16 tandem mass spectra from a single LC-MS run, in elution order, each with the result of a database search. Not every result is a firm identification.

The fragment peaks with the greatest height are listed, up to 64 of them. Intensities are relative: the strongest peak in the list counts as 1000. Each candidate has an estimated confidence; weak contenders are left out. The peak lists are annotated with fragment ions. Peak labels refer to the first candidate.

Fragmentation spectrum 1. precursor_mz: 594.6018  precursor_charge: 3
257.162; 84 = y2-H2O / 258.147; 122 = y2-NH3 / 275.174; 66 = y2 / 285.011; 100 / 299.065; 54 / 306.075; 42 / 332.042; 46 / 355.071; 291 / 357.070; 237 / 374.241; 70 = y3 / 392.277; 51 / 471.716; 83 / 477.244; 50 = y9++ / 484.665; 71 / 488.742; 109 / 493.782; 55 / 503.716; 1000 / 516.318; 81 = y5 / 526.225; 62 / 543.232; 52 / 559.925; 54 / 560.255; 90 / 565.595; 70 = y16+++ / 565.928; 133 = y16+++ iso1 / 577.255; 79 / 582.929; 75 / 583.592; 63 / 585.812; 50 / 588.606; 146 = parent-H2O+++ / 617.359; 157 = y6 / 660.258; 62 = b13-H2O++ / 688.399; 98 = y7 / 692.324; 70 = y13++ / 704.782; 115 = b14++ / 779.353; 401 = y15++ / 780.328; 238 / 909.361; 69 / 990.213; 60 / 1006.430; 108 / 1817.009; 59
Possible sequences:
1. SHSSSLDDDQATAAVQK with a sodium ion in place of a proton (+21.982 Da); the site is not settled (very likely)
From protein: Translation initiation factor IF-2 (infB, Q1DAM6) | Location: 38-54 | Protein's organism: Myxococcus xanthus

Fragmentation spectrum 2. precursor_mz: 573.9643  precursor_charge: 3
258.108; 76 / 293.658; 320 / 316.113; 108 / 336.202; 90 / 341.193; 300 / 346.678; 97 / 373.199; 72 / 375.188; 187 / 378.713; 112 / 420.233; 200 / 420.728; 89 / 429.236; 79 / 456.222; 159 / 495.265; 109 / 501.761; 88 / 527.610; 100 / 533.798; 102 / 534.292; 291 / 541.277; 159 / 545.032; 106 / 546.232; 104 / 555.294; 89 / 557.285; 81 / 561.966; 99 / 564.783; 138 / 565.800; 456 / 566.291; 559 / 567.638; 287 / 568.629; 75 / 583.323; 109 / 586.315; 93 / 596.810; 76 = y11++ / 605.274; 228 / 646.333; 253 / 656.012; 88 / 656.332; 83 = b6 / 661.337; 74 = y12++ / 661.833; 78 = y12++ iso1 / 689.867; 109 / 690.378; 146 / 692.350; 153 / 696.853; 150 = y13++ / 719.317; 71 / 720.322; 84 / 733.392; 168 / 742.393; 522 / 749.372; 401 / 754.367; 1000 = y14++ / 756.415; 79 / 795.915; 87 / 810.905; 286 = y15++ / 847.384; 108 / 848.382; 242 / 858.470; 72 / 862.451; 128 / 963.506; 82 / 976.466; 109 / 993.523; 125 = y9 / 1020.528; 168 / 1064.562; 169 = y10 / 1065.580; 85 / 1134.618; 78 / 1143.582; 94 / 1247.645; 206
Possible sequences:
1. VLN(deam)AEQASTDKVTTNK (very likely)
Mods: deamidation on N3 | Matched intensity: 19% | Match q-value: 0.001 | From protein: DNA topoisomerase (ATP-hydrolyzing) (MXAN_2483, Q1D9H0) | Location: 458-473 | Protein's organism: Myxococcus xanthus | Stretches of unproven order: S8-K16

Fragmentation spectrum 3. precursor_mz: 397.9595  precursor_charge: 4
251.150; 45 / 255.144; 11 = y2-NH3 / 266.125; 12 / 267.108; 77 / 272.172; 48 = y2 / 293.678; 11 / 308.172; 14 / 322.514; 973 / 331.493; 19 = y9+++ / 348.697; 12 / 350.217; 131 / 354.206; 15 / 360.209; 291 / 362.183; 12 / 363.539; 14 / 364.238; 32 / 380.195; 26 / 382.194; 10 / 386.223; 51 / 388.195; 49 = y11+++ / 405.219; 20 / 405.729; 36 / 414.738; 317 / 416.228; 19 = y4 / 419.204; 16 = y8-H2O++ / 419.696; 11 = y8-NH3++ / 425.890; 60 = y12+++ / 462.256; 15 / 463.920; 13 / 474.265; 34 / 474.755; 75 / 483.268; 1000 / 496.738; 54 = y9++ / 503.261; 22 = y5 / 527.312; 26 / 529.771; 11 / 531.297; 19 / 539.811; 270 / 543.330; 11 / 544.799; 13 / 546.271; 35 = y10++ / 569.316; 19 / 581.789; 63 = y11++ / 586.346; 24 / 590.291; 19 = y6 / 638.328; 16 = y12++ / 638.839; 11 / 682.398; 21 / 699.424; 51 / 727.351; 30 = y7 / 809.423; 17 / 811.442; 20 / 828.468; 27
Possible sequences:
1. EALLAVHQHSSGSPR (very likely)
Mods: none | Matched intensity: 11% | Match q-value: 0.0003 | From protein: General secretion pathway protein A (MXAN_5765, Q1D0C1) | Location: 221-235 | Protein's organism: Myxococcus xanthus | Stretches of unproven order: E1-L3, H7-Q8, G12-S13, P14-R15

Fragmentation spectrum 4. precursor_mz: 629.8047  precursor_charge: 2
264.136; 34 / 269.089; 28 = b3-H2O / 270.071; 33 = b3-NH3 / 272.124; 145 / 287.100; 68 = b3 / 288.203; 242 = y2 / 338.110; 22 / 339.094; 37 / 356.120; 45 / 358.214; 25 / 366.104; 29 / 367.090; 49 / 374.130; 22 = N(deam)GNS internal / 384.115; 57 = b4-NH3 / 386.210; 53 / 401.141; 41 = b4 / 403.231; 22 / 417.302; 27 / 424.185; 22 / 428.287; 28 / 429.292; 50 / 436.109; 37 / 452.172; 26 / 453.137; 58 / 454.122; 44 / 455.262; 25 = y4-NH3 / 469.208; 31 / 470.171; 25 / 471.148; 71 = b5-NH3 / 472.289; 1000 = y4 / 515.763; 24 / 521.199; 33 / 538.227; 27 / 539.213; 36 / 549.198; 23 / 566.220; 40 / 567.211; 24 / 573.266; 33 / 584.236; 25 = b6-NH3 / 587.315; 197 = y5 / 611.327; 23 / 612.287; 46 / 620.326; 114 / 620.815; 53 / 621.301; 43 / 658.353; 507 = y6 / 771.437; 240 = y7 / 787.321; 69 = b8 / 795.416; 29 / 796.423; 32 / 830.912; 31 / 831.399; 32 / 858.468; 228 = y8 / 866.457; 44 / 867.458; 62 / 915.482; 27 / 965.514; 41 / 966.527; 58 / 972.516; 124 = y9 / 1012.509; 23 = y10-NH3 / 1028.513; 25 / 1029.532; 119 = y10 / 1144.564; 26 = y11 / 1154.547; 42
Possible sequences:
1. NN(deam)GNSLADPSLR (near certain)
Mods: deamidation on N2 | Matched intensity: 64% | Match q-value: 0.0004 | From protein: Antibiotic biosynthesis protein (MXAN_3488, Q1D6P0) | Location: 327-338 | Protein's organism: Myxococcus xanthus | Stretches of unproven order: P9-S10, L11-R12

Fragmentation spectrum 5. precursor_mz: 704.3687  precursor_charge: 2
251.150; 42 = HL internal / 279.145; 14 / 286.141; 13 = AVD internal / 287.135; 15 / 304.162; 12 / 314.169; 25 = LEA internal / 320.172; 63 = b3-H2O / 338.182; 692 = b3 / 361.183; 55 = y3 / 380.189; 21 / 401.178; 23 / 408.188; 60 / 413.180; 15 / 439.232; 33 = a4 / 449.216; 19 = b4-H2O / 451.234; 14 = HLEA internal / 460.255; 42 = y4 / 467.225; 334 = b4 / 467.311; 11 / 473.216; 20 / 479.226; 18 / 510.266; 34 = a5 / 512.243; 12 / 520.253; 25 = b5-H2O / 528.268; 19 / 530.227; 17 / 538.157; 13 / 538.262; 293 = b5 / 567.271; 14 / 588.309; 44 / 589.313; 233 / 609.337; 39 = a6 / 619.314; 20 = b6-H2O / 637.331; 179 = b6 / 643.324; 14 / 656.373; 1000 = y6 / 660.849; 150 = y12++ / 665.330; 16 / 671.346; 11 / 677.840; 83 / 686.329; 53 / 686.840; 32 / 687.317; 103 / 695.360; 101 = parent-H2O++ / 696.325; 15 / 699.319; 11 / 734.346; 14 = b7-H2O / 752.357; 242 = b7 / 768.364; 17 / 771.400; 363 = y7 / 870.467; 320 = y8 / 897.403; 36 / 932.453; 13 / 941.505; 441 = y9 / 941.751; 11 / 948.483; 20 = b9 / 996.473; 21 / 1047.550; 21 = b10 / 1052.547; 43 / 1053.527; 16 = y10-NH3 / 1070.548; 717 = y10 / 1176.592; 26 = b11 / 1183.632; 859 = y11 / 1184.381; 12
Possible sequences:
1. SHLEAVDPVVEGR (near certain)
Mods: none | Matched intensity: 86% | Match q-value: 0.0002 | From protein: oxoglutarate dehydrogenase (succinyl-transferring) (sucA, Q1CZK3) | Location: 338-350 | Protein's organism: Myxococcus xanthus | Stretches of unproven order: P8-V9, G12-R13

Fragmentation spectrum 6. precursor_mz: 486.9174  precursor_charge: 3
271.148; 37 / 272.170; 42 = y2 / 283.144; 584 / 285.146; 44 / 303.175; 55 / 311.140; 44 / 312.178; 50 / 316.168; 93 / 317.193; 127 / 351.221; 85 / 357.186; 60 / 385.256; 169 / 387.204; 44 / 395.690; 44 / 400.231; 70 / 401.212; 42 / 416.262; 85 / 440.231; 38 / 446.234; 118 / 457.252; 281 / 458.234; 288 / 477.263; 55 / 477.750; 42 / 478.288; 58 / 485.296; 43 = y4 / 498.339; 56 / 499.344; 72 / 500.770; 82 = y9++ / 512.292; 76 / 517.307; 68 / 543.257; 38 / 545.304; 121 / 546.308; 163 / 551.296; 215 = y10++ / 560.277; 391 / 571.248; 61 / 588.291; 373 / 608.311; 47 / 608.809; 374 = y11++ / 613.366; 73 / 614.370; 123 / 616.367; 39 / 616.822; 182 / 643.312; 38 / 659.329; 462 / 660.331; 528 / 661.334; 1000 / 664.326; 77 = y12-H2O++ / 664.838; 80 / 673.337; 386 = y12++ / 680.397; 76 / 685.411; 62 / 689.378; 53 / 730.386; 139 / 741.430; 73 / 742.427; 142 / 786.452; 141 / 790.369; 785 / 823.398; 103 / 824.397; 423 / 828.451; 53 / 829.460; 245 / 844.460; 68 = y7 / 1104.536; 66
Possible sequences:
1. IEDTGVMLDGRPR (very likely)
Mods: none | Matched intensity: 13% | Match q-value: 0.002 | From protein: Membrane protein (MXAN_4134, Q1D4W4) | Location: 253-265 | Protein's organism: Myxococcus xanthus | Stretches of unproven order: G5-V6, M7-D9, G10-R11, P12-R13

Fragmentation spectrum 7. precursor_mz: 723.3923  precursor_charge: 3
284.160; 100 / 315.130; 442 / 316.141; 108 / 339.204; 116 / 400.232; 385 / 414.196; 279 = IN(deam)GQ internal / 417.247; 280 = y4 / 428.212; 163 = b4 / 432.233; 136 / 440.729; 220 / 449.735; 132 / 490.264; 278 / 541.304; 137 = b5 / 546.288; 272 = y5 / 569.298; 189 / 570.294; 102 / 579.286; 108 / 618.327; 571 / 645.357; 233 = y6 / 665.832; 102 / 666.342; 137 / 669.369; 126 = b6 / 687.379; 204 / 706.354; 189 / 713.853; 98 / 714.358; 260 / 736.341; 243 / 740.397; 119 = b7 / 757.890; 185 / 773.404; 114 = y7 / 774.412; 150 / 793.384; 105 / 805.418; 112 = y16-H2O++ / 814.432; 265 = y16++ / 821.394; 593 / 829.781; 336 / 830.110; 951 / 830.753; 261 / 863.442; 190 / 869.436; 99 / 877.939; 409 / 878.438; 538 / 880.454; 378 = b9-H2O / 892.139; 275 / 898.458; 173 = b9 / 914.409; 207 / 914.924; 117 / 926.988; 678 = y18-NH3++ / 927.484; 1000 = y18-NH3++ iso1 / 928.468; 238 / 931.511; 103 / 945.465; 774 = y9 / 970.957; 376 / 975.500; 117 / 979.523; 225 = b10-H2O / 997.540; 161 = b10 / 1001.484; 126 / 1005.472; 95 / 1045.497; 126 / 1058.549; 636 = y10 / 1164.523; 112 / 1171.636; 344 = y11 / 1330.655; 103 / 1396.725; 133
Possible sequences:
1. VQAEIQAGTVIIN(deam)GQVEGNVK (very likely)
Mods: deamidation on N13 | Matched intensity: 39% | From protein: Cell shape determination protein CcmA (MXAN_7475, Q1CVJ5) | Location: 75-95 | Protein's organism: Myxococcus xanthus | Stretches of unproven order: V1-E4, G8-T9, N13-G14, G18-K21

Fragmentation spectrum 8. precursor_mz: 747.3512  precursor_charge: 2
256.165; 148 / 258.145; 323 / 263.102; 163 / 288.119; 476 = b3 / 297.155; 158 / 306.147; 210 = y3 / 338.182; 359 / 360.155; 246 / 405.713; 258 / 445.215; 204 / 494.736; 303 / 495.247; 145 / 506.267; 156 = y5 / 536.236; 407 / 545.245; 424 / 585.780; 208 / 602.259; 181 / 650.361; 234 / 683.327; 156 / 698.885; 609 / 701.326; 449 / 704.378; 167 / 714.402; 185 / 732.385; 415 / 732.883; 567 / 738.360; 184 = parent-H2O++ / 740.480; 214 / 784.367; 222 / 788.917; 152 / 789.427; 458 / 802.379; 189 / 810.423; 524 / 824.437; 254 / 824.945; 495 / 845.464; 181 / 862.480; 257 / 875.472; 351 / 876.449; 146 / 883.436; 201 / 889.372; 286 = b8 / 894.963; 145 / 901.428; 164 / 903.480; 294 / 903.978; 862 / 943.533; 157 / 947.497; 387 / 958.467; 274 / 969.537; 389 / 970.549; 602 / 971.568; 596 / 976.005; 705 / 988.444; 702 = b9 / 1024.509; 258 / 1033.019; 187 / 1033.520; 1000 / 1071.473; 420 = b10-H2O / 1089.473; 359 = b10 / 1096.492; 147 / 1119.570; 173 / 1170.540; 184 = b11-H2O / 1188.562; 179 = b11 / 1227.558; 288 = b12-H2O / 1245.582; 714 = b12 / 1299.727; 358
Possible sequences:
1. TGEPFDQNVTVGVM (very likely)
Mods: none | Matched intensity: 20% | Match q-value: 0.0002 | From protein: DNA-directed RNA polymerase subunit beta (rpoB, Q1D7U3) | Location: 1255-1268 | Protein's organism: Myxococcus xanthus | Stretches of unproven order: T1-E3, P4-N8, V13-M14

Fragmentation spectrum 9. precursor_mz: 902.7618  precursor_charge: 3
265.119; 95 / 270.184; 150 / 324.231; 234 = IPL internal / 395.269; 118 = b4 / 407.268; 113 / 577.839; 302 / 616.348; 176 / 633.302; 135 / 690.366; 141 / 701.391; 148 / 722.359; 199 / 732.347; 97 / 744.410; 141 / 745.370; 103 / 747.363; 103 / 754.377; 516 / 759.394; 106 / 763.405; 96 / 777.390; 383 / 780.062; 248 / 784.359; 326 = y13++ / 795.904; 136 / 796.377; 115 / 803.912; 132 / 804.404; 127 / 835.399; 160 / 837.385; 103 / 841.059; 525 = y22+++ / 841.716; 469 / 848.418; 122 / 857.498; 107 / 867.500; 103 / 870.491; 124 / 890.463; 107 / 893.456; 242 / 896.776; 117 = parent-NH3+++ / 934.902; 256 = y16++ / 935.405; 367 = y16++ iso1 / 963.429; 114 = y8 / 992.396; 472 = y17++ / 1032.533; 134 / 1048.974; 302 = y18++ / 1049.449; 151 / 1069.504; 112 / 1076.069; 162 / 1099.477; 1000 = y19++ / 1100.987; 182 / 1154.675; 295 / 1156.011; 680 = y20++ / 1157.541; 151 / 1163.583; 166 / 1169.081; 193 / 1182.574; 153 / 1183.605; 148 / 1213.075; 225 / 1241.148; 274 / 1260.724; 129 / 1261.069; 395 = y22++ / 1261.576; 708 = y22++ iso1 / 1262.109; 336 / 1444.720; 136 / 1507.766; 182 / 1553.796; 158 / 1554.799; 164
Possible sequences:
1. AIPLITIDGEDARDFDDAVC(cam)VEDR isolated at M+1 (very likely)
Mods: carbamidomethylation on C20 | Matched intensity: 39% | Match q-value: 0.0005 | From protein: Ribonuclease R (rnr, Q1D4N8) | Location: 351-374 | Protein's organism: Myxococcus xanthus | Stretches of unproven order: A1-I2, P3-L4, G9-D11, A12-D16, D17-R24

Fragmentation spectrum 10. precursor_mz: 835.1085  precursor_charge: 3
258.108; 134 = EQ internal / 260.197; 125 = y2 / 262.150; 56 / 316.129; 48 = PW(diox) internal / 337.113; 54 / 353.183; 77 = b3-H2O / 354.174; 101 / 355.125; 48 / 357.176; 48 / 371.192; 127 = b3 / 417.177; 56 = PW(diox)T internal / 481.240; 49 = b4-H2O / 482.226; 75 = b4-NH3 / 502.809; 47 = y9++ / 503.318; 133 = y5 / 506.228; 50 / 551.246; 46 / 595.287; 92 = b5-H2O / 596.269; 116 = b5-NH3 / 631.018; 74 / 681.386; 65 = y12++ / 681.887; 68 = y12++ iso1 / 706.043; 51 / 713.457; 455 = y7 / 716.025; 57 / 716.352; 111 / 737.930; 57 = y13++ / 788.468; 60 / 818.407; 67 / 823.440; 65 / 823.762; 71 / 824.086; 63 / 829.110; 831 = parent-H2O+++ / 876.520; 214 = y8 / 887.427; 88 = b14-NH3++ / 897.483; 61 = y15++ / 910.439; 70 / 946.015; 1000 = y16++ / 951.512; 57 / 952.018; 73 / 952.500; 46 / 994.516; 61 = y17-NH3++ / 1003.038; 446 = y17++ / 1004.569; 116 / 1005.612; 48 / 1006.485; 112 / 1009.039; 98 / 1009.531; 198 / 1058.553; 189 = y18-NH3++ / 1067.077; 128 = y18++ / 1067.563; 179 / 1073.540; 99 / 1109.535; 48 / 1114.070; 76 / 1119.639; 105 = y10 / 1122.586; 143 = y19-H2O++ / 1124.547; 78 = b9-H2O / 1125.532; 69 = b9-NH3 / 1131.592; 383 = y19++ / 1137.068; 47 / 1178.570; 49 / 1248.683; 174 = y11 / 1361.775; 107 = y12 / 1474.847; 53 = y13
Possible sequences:
1. QIEQNPW(diox)TLLEDKYPIGSVIK (very likely)
Mods: dioxidation on W7 | Matched intensity: 71% | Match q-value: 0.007 | From protein: Small ribosomal subunit protein bS1 (rpsA, Q1D5U8) | Location: 364-384 | Protein's organism: Myxococcus xanthus | Stretches of unproven order: Q1-I2, W7-T8, P15-I16, G17-V19, I20-K21

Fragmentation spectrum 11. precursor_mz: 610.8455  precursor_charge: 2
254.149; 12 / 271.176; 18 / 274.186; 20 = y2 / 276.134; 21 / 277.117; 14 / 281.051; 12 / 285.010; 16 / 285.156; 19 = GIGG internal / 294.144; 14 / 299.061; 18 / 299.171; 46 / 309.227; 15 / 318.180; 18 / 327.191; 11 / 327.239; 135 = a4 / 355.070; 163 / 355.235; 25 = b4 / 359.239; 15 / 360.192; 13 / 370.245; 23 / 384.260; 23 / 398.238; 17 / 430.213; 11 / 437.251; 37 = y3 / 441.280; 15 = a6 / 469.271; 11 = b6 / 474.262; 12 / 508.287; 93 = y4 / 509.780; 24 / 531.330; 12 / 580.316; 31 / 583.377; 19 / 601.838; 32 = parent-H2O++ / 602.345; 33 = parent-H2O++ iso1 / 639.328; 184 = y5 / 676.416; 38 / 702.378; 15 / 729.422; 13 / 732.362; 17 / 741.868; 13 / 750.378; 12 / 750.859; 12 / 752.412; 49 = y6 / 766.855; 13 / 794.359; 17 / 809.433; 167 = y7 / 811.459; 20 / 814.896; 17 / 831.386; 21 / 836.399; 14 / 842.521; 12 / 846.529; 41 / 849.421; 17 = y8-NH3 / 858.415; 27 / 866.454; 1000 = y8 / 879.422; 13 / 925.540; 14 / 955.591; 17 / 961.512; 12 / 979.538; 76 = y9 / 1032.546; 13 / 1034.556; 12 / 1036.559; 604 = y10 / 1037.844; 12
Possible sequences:
1. AIGIGGLMAYVR (near certain)
Mods: none | Matched intensity: 72% | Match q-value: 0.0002 | From protein: Cytochrome c (MXAN_6078, Q1CZG0) | Location: 26-37 | Protein's organism: Myxococcus xanthus | Stretches of unproven order: A1-I2, V11-R12

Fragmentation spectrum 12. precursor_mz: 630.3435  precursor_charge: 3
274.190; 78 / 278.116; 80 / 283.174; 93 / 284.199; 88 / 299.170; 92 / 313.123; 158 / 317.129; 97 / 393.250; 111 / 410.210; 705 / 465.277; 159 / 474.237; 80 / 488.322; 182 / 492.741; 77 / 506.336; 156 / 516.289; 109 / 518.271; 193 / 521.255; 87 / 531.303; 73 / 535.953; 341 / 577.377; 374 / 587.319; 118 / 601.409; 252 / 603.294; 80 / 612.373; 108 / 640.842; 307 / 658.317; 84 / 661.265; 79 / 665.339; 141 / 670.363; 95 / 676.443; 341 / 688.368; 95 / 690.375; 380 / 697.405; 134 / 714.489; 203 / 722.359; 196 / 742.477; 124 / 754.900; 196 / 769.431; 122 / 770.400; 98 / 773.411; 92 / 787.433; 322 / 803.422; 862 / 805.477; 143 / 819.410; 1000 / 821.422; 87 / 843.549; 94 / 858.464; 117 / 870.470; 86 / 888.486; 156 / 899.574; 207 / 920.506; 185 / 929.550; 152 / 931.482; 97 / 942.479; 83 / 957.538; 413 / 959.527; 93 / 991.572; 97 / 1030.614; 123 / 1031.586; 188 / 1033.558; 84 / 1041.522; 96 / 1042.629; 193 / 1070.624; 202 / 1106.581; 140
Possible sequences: no confident match

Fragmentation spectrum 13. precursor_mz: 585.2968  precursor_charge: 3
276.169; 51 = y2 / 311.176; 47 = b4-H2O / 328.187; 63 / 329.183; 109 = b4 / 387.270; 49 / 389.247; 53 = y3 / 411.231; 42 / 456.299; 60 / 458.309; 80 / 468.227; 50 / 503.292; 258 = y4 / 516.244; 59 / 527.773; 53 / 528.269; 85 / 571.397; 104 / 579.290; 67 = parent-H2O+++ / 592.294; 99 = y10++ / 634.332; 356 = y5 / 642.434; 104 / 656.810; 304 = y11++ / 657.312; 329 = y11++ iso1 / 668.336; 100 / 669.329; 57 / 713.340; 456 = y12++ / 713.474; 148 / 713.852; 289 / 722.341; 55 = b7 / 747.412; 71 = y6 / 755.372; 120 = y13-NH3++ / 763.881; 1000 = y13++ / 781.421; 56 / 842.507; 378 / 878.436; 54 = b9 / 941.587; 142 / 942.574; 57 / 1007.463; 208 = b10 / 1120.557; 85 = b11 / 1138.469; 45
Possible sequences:
1. GGITLEEVGEIMNLTR, carrying a sodium ion in place of a proton (+21.982 Da) at an undetermined site (very likely)
From protein: DNA-binding protein AsgB (asgB, Q1D899) | Location: 119-134 | Protein's organism: Myxococcus xanthus

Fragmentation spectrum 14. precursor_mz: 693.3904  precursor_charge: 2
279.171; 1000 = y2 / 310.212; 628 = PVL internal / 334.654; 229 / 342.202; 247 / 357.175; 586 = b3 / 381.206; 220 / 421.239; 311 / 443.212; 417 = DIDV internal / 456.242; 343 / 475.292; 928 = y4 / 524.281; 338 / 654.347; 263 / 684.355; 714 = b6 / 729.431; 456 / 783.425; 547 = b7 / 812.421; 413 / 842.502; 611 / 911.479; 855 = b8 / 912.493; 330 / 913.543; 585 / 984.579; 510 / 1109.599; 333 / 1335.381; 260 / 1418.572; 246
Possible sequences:
1. LQDIDVVQPVLF (very likely)
Mods: none | Matched intensity: 50% | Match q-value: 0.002 | Stretches of unproven order: L1-D3, I4-V6, P9-V10, L11-F12

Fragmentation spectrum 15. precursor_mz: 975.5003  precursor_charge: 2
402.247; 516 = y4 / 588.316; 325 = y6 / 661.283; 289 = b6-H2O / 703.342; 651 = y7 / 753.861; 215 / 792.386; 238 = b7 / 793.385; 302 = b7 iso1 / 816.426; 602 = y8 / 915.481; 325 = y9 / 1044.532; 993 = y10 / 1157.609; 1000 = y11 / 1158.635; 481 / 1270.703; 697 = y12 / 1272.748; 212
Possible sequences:
1. SLDDTFLIEVLDADGAVR isolated at M+1 (very likely)
Mods: none | Matched intensity: 87% | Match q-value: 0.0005 | From protein: Uncharacterized protein (MXAN_1612, Q1DBV9) | Location: 191-208 | Protein's organism: Myxococcus xanthus | Stretches of unproven order: S1-F6, A13-D14, G15-R18

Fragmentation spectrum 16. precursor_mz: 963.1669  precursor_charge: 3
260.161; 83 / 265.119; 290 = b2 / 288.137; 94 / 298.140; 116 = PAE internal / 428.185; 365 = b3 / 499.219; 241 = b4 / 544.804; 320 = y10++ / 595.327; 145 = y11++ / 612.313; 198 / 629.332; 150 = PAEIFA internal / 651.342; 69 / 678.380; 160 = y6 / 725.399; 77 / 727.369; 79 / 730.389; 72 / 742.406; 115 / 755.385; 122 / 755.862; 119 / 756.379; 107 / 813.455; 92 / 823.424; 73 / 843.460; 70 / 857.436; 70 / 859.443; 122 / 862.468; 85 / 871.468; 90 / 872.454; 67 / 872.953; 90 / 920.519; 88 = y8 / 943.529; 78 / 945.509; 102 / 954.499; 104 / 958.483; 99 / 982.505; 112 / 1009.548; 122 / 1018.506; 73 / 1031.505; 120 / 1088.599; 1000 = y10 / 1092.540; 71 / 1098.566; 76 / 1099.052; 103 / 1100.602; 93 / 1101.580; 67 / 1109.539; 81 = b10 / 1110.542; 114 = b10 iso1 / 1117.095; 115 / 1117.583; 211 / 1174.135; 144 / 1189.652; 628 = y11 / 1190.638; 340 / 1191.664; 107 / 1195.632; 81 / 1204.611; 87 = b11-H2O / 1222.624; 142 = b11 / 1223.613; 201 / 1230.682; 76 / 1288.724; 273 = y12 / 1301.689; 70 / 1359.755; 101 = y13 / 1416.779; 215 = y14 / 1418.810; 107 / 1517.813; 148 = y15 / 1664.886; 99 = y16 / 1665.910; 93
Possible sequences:
1. TYYAPNNATLIFTGAVTPAEIFALAEK isolated at M+1 (very likely)
Mods: none | Matched intensity: 51% | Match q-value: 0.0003 | From protein: Peptidase, M16 (Pitrilysin) family (MXAN_0791, Q1DE69) | Location: 236-262 | Protein's organism: Myxococcus xanthus | Stretches of unproven order: T1-Y2, P5-L10, P18-A19, E20-I21, F22-K27

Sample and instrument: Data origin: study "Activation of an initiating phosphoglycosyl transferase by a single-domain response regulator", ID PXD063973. Taxonomy: Myxococcus xanthus DK 1622. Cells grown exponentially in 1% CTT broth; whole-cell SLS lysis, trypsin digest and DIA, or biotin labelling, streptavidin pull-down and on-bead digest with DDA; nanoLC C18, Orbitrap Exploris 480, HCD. Sample conditions: strain: DK1622 background; material: cells. Digestion: trypsin. Spectra from Orbitrap Exploris 480, fragmentation method HCD.